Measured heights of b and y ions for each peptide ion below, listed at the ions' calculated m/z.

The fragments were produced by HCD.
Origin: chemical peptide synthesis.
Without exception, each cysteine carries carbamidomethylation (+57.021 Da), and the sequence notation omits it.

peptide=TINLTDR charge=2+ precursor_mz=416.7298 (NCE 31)
175.119  220 "y1+"
215.139  130 "b2+"
290.146  30 "y2+"
329.182  50 "b3+"
391.194  120 "y3+"
504.278  140 "y4+"
618.321  999 "y5+"
731.405  30 "y6+"

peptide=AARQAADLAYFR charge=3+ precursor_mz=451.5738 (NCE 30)
143.081  50 "b2+"
175.119  180 "y1+"
249.643  30 "b5++"
299.183  40 "b3+"
322.187  230 "y2+"
342.675  170 "b7++"
399.217  50 "b8++"
427.241  110 "b4+"
485.251  719 "y3+"
498.278  240 "b5+"
556.288  899 "y4+"
569.315  170 "b6+"
669.372  200 "y5+"
684.342  999 "b7+"
784.399  270 "y6+"
797.426  120 "b8+"
855.436  40 "y7+"
868.464  80 "b9+"

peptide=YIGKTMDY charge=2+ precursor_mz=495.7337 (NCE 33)
182.081  280 "y1+"
277.155  110 "b2+"
297.108  180 "y2+"
428.149  30 "y3+"
529.196  90 "y4+"
563.319  40 "b5+"
657.291  50 "y5+"
694.359  20 "b6+"
714.313  999 "y6+"
809.386  60 "b7+"
827.397  170 "y7+"

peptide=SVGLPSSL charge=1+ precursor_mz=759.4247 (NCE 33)
187.108  100 "b2+"
219.134  90 "y2+"
244.129  410 "b3+"
306.166  70 "y3+"
357.213  60 "b4+"
403.219  999 "y4+"
516.303  30 "y5+"
541.298  10 "b6+"
573.324  10 "y6+"

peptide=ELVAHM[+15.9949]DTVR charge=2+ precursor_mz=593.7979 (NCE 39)
175.119  455 "y1+"
243.134  999 "b2+"
274.187  126 "y2+"
342.202  139 "b3+"
375.235  683 "y3+"
387.682  291 "y6++"
413.239  13 "b4+"
423.200  164 "y7++"
472.735  51 "y8++"
490.262  367 "y4+"
529.277  38 "y9++"
550.298  25 "b5+"
637.297  266 "y5+"
774.356  164 "y6+"
845.393  190 "y7+"
944.462  76 "y8+"

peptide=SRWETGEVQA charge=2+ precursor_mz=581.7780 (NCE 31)
218.114  110 "y2+"
244.140  20 "b2+"
317.182  20 "y3+"
423.691  60 "b7++"
473.225  20 "b8++"
559.262  70 "b4+"
660.310  70 "b5+"
717.331  80 "b6+"
846.374  999 "b7+"
945.442  370 "b8+"
1073.501  20 "b9+"

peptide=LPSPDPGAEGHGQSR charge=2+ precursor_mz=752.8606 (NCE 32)
175.119  40 "y1+"
211.144  150 "b2+"
262.151  20 "y2+"
298.176  130 "b3+"
395.229  10 "b4+"
421.199  10 "y8++"
447.231  60 "y4+"
449.710  20 "y9++"
498.236  839 "y10++"
510.256  290 "b5+"
555.750  50 "y11++"
584.290  30 "y5+"
604.276  500 "y12++"
641.311  130 "y6+"
647.792  220 "y13++"
696.319  280 "y14++"
770.354  90 "y7+"
841.391  50 "y8+"
898.413  50 "y9+"
995.465  999 "y10+"
1058.490  20 "b11+"
1110.492  70 "y11+"
1207.545  180 "y12+"
1243.570  20 "b13+"
1294.577  190 "y13+"
1330.602  10 "b14+"
1391.630  30 "y14+"

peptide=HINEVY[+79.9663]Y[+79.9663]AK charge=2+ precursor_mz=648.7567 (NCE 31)
147.113  240 "y1+"
218.150  100 "y2+"
251.150  839 "b2+"
365.193  60 "b3+"
461.180  190 "y3+"
494.236  130 "b4+"
580.227  20 "y8++"
593.304  110 "b5+"
704.209  260 "y4+"
803.278  190 "y5+"
836.334  180 "b6+"
932.320  30 "y6+"
1046.363  999 "y7+"
1079.364  120 "b7+"
1150.401  140 "b8+"
1159.447  290 "y8+"

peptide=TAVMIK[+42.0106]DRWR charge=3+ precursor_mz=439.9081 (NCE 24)
173.092  160 "b2+"
175.119  10 "y1+"
259.153  20 "y3++"
272.160  30 "b3+"
401.720  20 "y5++"
458.262  150 "y6++"
517.299  30 "y3+"
523.782  500 "y7++"
573.316  999 "y8++"
608.835  190 "y9++"

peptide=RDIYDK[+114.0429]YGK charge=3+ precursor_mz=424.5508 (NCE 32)
147.113  200 "y1+"
204.134  659 "y2+"
272.135  779 "b2+"
332.158  10 "b5++"
367.198  719 "y3+"
385.219  999 "b3+"
444.217  10 "y6++"
453.227  20 "b6++"
548.283  210 "b4+"
609.336  90 "y4+"
663.310  270 "b5+"
724.362  110 "y5+"
887.426  10 "y6+"
905.448  10 "b6+"

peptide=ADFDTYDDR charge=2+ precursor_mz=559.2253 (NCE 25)
175.119  120 "y1+"
187.071  450 "b2+"
290.146  230 "y2+"
334.140  130 "b3+"
335.146  30 "y5++"
405.173  230 "y3+"
449.167  140 "b4+"
466.193  390 "y7++"
523.707  30 "y8++"
550.214  250 "b5+"
568.236  579 "y4+"
669.284  939 "y5+"
713.278  20 "b6+"
784.311  999 "y6+"
931.379  609 "y7+"
1046.406  130 "y8+"